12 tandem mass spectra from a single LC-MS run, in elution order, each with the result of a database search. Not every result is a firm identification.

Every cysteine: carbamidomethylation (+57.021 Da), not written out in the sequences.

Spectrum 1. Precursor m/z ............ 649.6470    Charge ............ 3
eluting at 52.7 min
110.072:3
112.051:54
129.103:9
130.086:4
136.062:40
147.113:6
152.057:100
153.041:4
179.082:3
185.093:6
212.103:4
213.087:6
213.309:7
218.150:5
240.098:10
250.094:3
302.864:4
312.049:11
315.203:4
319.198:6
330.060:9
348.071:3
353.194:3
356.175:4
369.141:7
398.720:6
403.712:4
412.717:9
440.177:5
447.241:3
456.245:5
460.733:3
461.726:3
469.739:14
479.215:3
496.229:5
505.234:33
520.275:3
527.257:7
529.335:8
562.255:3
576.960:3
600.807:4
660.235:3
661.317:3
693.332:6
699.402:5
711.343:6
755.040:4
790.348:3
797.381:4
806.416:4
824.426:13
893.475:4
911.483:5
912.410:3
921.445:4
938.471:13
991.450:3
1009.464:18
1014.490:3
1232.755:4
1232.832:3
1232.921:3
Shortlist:
1. KSHSSPSLNPDTS(ph)PITAK (prob. 85%)
2. KSHSSPSLNPDT(ph)SPITAK (prob. 10%)
These differ only in where the modification sits.
Calculated mass: 1945.9146 Da | Neutral mass: 1945.919 Da | Order not fixed by the main ion series: K1-H3, P6-S7, T12-S13, P14-I15
Interpreted peaks for the leading candidate:
H immonium	110.072
y_1-H2O	129.103
y_1-NH3	130.086
y_1	147.113
b_4-NH3++	212.103
y_2	218.150
y_3	319.198
b_3	353.194
b_7++	356.175
b_8-H2O++	403.712
b_8++	412.717
y_9-H3PO4++	456.245
b_9-H2O++	460.733
b_9++	469.739
y_9-H2O++	496.229
y_9++	505.234
b_5	527.257
y_5	529.335
y_10++	562.255
b_7-H2O	693.332
y_7-H3PO4	699.402
b_7	711.343
y_7	797.381
b_8-H2O	806.416
b_8	824.426
y_9-H3PO4	911.483
y_8	912.410
b_9-NH3	921.445
b_9	938.471
y_9-H2O	991.450
y_9	1009.464

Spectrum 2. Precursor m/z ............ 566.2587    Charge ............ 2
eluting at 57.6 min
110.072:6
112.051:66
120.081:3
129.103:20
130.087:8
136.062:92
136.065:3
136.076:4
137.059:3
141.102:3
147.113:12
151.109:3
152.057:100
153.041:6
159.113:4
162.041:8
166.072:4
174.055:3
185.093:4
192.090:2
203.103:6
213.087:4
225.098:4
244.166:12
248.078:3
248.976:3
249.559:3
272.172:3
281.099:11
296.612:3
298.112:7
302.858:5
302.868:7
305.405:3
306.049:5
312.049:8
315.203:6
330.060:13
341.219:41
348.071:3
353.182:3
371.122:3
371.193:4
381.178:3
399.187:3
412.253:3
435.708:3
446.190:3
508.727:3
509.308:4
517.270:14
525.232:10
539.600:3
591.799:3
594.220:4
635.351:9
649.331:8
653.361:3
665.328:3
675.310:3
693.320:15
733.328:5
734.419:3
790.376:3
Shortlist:
1. (pyro)-QTSVS(ph)GPAPPK (prob. 98%)
Calculated mass: 1130.5009 Da | Neutral mass: 1130.503 Da | Order not fixed by the main ion series: Q1-T2, S3-V4, S5-G6
Interpreted peaks:
y_1-H2O	129.103
y_1-NH3	130.087
y_1	147.113
a_2	185.093
b_2	213.087
y_2	244.166
y_3	341.219
a_4	371.193
b_4-H2O	381.178
b_4	399.187
y_4	412.253
y_5	509.308
p-H3PO4++	517.270
b_6-H3PO4	525.232
y_7-H3PO4	635.351
b_8-H3PO4	693.320
y_7	733.328
y_8-H3PO4	734.419
b_9-H3PO4	790.376

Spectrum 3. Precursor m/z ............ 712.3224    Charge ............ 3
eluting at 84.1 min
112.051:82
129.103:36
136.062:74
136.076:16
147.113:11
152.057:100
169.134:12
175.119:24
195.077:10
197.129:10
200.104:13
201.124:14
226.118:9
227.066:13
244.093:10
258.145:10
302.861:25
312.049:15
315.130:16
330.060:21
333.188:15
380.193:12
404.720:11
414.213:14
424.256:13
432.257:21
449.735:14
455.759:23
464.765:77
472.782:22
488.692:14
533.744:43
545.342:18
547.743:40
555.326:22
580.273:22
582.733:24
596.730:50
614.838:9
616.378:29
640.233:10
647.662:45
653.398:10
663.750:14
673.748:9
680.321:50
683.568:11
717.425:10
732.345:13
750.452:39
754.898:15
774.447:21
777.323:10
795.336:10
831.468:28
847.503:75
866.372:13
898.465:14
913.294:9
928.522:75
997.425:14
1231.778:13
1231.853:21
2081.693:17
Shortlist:
1. EM(ox)SPS(ph)PPAAQDPGGTALVSAR (prob. 50%)
2. EM(ox)S(ph)PSPPAAQDPGGTALVSAR (prob. 45%)
These differ only in where the modification sits.
Neutral mass: 2133.945 Da
Interpreted peaks for the leading candidate:
y_1	175.119
int. VSA	258.145
int. AQD	315.130
y_3	333.188
y_4	432.257
y_10-H2O++	455.759
y_10++	464.765
y_5	545.342
int. PPAAQD	580.273
y_6	616.378
y_7	717.425
y_8	774.447
b_8-H3PO4	795.336
y_9	831.468
b_9-H3PO4	866.372
y_10	928.522

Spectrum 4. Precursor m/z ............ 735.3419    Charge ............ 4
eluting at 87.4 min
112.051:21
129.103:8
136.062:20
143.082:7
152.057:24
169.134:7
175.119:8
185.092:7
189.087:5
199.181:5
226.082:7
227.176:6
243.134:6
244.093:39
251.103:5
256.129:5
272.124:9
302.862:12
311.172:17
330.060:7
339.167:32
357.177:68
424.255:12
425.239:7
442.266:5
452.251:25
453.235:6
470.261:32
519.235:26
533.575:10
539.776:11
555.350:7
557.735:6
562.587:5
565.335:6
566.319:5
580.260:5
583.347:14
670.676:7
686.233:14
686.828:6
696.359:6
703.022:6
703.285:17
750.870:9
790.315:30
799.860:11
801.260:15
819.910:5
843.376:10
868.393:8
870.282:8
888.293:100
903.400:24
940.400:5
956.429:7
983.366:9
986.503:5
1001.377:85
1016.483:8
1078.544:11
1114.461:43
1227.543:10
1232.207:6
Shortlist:
1. TSADAQEPASPVVSPQQS(ph)PPTSPHTWR (prob. 90%)
Calculated mass: 2937.3294 Da | Neutral mass: 2937.338 Da | Order not fixed by the main ion series: T1-S2, A3-E7, P8-V13, P15-S18, P19-S22, P23-W26
Interpreted peaks:
y_1	175.119
b_2	189.087
y_13+++	533.575
y_9++	539.776
y_14+++	562.587
y_5	696.359
b_7	703.285
y_13-H3PO4++	750.870
y_13++	799.860
y_14++	843.376
b_10-H2O	940.400
y_9	1078.544
y_10-H2O	1227.543

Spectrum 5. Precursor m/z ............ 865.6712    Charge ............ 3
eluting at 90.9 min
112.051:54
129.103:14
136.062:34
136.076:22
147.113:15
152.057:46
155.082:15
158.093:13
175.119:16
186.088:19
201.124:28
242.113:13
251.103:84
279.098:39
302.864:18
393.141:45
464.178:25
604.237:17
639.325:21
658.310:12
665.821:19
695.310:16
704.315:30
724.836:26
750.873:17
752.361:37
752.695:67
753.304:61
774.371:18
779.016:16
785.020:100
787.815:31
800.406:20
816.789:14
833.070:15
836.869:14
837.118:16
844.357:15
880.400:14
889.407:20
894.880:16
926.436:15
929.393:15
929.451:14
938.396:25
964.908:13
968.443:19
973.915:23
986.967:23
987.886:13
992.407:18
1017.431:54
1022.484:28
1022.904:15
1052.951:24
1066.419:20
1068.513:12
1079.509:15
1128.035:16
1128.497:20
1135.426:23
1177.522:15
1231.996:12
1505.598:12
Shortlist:
1. DYNASASTIS(ph)PPSS(ph)M(ox)EEDKFSR (prob. 40%)
2. DYNASASTIS(ph)PPS(ph)SM(ox)EEDKFSR (prob. 30%)
3. DYNASASTIS(ph)PPSSM(ox)EEDKFS(ph)R (prob. 15%)
These differ only in where the modification sits.
Neutral mass: 2593.992 Da
Interpreted peaks for the leading candidate:
Y immonium	136.076
y_1-NH3	158.093
y_1	175.119
a_2	251.103
b_2	279.098
b_3	393.141
b_4	464.178
b_6-H2O	604.237
y_12-H3PO4++	704.315
y_12++	753.304
y_13-H3PO4++	787.815
y_14-H3PO4++	844.357
y_15-H3PO4++	894.880
y_16-H3PO4++	938.396
y_17-H3PO4++	973.915
y_18-H3PO4++	1017.431
y_17++	1022.904
y_19-H3PO4++	1052.951
y_18++	1066.419
y_12	1505.598

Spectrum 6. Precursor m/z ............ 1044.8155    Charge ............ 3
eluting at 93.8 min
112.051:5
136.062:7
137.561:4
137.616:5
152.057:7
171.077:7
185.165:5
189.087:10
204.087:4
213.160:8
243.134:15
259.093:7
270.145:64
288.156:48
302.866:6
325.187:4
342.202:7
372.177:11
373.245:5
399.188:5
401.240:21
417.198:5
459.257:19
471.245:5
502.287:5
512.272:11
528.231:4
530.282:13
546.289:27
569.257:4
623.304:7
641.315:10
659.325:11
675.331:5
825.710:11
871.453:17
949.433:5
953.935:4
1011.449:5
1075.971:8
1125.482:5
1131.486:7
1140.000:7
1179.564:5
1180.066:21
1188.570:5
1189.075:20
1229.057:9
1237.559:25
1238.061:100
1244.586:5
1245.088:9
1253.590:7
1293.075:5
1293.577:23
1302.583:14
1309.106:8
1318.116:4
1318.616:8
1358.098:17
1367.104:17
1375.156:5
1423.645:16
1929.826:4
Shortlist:
1. STVLEEPVQEDATQETHISS(ph)PVESPSQK (prob. 55%)
2. STVLEEPVQEDATQETHIS(ph)SPVESPSQK (prob. 35%)
These differ only in where the modification sits.
Neutral mass: 3131.425 Da
Interpreted peaks for the leading candidate:
b_2-H2O	171.077
int. VL-CO	185.165
b_2	189.087
int. VL	213.160
int. LE	243.134
int. EE	259.093
b_3-H2O	270.145
b_3	288.156
int. PVQ	325.187
int. VLE	342.202
int. LEE	372.177
a_4	373.245
b_4	401.240
y_4	459.257
int. VLEE	471.245
a_5	502.287
b_5-H2O	512.272
b_5	530.282
y_5	546.289
int. PVQED	569.257
b_6-H2O	641.315
b_6	659.325
y_6	675.331
y_8	871.453
y_10	1125.482
b_20++	1131.486
y_22-H3PO4++	1188.570
y_22++	1237.559
b_23-H3PO4++	1245.088
y_23-H2O++	1293.075
y_23-NH3++	1293.577
y_24-NH3++	1358.098

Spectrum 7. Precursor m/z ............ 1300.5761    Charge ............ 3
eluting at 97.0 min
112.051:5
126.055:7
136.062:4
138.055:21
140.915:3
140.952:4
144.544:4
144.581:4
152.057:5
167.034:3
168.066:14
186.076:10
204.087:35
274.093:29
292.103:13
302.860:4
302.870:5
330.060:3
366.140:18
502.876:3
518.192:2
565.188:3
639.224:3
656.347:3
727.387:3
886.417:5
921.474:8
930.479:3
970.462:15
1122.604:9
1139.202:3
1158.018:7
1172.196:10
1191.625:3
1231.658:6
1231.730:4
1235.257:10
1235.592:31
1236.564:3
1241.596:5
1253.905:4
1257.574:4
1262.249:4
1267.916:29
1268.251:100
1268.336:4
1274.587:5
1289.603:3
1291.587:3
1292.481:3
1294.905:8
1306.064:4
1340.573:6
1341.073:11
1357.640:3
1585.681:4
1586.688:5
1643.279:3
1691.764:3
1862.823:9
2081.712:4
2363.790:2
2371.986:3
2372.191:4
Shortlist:
1. AAEDMPEAEQDLERPPT(ph)PAGGRPDS(ph)PGLQAPAGQQR (prob. 60%)
Neutral mass: 3898.706 Da
Interpreted peaks:
b_5	518.192
y_6	656.347
y_7	727.387
y_17++	886.417
y_19-H3PO4++	921.474
y_19++	970.462
y_11	1122.604
y_22++	1158.018
y_12-H3PO4	1191.625
p-H3PO4+++	1267.916
p-H3PO4+++ 13C	1268.251
y_12	1289.603
y_24-H2O++	1291.587
p-NH3+++	1294.905
b_24++	1306.064
b_25-H3PO4++	1340.573
b_25-H3PO4++ 13C	1341.073
b_14	1585.681
b_14 13C	1586.688
y_31++	1691.764
b_17-H3PO4	1862.823

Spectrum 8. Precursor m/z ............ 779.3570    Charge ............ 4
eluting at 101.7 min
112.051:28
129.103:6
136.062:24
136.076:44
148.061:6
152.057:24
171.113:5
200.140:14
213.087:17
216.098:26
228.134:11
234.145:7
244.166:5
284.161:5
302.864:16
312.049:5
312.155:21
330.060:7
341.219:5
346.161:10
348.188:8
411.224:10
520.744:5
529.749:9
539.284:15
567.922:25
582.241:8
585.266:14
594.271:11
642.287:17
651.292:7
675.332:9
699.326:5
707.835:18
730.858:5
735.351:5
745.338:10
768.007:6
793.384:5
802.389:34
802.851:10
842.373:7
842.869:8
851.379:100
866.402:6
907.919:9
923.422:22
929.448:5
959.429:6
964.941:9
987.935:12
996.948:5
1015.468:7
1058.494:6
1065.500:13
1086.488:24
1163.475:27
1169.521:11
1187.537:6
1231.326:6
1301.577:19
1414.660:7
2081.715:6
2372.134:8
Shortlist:
1. NLLHADSNGYTNLPDVVQPSHS(ph)PTENSK (prob. 70%)
2. NLLHADSNGYTNLPDVVQPS(ph)HSPTENSK (prob. 20%)
These differ only in where the modification sits.
Neutral mass: 3113.399 Da
Interpreted peaks for the leading candidate:
y_1-H2O	129.103
Y immonium	136.076
a_2	200.140
int. PD	213.087
int. TN	216.098
b_2	228.134
y_2	234.145
int. PDV	312.155
b_3	341.219
y_3	348.188
int. PDVV	411.224
int. PDVVQ	539.284
y_15+++	567.922
y_10++	582.241
b_11-NH3++	585.266
b_12-NH3++	642.287
y_6	675.332
y_13++	745.338
y_15-H3PO4++	802.389
y_14++	802.851
y_15-H2O++	842.373
y_15-NH3++	842.869
y_15++	851.379
y_16++	907.919
y_17++	964.941
y_18++	1015.468
y_10-H3PO4	1065.500
y_10	1163.475
b_11-NH3	1169.521

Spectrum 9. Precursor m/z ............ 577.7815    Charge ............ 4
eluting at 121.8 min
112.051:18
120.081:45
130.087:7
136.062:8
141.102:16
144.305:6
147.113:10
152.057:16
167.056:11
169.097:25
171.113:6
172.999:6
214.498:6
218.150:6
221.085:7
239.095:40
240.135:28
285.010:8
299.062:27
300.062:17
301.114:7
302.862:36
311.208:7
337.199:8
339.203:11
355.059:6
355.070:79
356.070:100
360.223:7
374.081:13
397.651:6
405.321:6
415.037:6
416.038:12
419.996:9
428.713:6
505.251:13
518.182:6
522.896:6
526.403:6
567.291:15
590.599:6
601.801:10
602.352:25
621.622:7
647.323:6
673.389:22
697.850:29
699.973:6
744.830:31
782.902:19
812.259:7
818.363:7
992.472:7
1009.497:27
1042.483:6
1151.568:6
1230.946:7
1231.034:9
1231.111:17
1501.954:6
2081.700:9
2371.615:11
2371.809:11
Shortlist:
1. STSPGKY(ph)PHPGLADFADNLIK (prob. 35%)
2. STS(ph)PGKYPHPGLADFADNLIK (prob. 15%)
3. S(ph)TSPGKYPHPGLADFADNLIK (prob. 5%)
These differ only in where the modification sits.
Neutral mass: 2307.097 Da
Interpreted peaks for the leading candidate:
F immonium	120.081
y_1-NH3	130.087
y_1	147.113
y_6++	337.199
y_5	602.352
y_6	673.389
b_14++	744.830
b_15++	818.363

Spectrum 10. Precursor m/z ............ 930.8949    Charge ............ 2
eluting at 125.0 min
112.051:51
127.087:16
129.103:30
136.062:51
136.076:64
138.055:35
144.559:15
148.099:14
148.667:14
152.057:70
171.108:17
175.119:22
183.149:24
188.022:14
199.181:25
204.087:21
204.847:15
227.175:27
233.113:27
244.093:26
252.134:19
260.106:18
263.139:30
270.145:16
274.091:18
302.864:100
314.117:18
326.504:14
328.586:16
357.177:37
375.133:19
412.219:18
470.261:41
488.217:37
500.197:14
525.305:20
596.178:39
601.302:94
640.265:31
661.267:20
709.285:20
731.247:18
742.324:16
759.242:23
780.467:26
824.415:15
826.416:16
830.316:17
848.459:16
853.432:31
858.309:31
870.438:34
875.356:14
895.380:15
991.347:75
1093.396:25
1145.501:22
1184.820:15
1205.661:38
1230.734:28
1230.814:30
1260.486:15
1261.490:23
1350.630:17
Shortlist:
1. ILDQMPATPSS(ph)PM(ox)YVD (prob. 80%)
2. ILDQMPATPS(ph)SPM(ox)YVD (prob. 5%)
These differ only in where the modification sits.
Neutral mass: 1859.775 Da
Interpreted peaks for the leading candidate:
Y immonium	136.076
a_2	199.181
b_2	227.175
y_2	233.113
int. PAT-H2O	252.134
int. PAT	270.145
int. LDQ	357.177
int. DQM	375.133
b_4	470.261
int. LDQM	488.217
int. PSS(ph)PM(ox)	596.178
b_5	601.302
y_5	640.265
y_6-H3PO4	709.285
int. PSS(ph)PM(ox)Y	759.242
b_8	870.438
y_8	991.347
y_11	1260.486
y_11 13C	1261.490

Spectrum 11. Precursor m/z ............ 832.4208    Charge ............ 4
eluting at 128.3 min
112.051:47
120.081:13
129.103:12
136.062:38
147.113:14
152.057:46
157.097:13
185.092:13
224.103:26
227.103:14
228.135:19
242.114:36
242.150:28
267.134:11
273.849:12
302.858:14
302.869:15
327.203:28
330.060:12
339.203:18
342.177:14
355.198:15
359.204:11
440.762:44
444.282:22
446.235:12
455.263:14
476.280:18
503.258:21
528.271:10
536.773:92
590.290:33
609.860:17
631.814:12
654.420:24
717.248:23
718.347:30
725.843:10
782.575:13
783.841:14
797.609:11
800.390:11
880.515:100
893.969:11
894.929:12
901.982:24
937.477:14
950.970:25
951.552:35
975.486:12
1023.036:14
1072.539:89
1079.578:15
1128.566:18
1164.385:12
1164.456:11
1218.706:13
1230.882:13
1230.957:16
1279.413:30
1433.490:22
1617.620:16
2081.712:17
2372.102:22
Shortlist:
1. LNNLS(ph)PAPHLASGSPPPGLPSGLPSGLQSGSPSR (prob. 45%)
2. LNNLSPAPHLASGS(ph)PPPGLPSGLPSGLQSGSPSR (prob. 35%)
3. LNNLSPAPHLAS(ph)GSPPPGLPSGLPSGLQSGSPSR (prob. 10%)
These differ only in where the modification sits.
Neutral mass: 3325.654 Da
Interpreted peaks for the leading candidate:
int. GSP-H2O	224.103
b_2	228.135
int. GSP	242.114
b_3	342.177
int. GLPS	355.198
y_3	359.204
y_4	446.235
b_4	455.263
y_5	503.258
y_11++	536.773
y_6	590.290
y_7	718.347
b_19-H3PO4++	901.982
b_19++	950.970
y_10	975.486
y_11	1072.539

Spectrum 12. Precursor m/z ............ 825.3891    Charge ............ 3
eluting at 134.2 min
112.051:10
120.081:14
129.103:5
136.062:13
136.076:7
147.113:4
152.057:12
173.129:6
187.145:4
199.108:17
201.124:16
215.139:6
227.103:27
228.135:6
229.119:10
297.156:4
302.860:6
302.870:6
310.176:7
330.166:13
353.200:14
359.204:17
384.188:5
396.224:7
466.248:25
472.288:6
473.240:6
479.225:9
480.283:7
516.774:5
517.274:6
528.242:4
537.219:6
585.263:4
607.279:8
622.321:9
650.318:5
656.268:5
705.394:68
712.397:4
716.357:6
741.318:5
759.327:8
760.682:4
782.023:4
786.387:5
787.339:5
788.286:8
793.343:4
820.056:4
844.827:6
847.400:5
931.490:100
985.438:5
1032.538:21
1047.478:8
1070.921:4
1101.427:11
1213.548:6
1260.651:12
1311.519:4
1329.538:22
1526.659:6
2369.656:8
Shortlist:
1. ISGGSGSGSS(ph)PFLDLTPEPGAAVYK (prob. 45%)
2. ISGGS(ph)GSGSSPFLDLTPEPGAAVYK (prob. 15%)
3. ISGGSGS(ph)GSSPFLDLTPEPGAAVYK (prob. 15%)
4. ISGGSGSGS(ph)SPFLDLTPEPGAAVYK (prob. 10%)
These differ only in where the modification sits.
Neutral mass: 2473.145 Da
Interpreted peaks for the leading candidate:
F immonium	120.081
y_1-H2O	129.103
Y immonium	136.076
y_1	147.113
a_2	173.129
int. LT-CO	187.145
int. TP	199.108
b_2	201.124
int. LT	215.139
int. PE	227.103
int. LD	229.119
b_4-H2O	297.156
y_2	310.176
int. DLT	330.166
y_7++	353.200
b_5-H2O	384.188
int. PGAAV	396.224
y_9++	466.248
int. PFLD	473.240
y_4	480.283
y_10++	516.774
y_10++ 13C	517.274
b_7-H2O	528.242
b_8-H2O	585.263
y_12-NH3++	622.321
y_7	705.394
b_10-H3PO4	759.327
y_9	931.490
y_10	1032.538
b_12	1101.427
y_12	1260.651
b_14-H2O	1311.519
b_14	1329.538

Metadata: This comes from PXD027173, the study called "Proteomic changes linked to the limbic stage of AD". Sample organism: Homo sapiens. Cryostat sections lysed in SDS/DTT, alkylated, ethanol precipitated; lysines chemically acetylated with NAS-d3 for global/acetylome, or Fe(III)-IMAC phosphopeptide enrichment; tryptic digestion; nanoLC C18 on Q Exactive HF-X, top20 or top15 DDA. Conditions of this sample: material: brain tissue, entorhinal cortex; clinical group: Alzheimer's disease (Braak stage III-IV); extract: Fe(III)-IMAC phosphopeptide enrichment. Digest: trypsin. Tandem mass spectra were obtained by HCD.